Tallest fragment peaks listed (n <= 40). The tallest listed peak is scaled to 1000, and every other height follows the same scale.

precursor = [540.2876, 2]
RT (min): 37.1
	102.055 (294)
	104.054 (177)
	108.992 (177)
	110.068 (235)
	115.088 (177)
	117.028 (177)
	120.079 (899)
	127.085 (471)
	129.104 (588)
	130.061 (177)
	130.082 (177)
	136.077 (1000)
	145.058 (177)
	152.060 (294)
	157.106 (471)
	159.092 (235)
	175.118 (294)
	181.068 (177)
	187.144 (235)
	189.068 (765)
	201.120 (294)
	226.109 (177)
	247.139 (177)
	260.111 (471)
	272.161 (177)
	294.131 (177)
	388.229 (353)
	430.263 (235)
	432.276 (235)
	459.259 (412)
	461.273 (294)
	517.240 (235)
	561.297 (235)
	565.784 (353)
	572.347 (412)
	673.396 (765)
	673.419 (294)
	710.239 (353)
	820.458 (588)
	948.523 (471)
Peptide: MGAFTLAVNR
Reliability: almost certain, 99%
Other contenders: none found
Modifications: none
Calculated monoisotopic mass: 1078.5593 Da
Explained intensity: 40%
Order taken from the database: V8-N9
Assignments: [(120.079, "Imm-F"), (189.068, "b2"), (673.396, "y6"), (820.458, "y7"), (157.106, "y1-H2O"), (948.523, "y9"), (459.259, "y4"), (572.347, "y5"), (388.229, "y3"), (175.118, "y1"), (104.054, "Imm-M")]

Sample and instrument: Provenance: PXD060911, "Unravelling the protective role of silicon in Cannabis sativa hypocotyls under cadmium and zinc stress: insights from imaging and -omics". The sample originates from Cannabis sativa. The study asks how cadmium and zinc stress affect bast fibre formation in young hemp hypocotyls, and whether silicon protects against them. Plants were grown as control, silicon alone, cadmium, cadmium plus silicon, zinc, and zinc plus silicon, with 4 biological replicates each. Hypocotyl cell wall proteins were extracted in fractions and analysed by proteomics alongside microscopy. Experimental condition: material: hypocotyl; treatment: control. Cleavage enzyme: trypsin. Spectra from TripleTOF 6600, fragmentation method CID.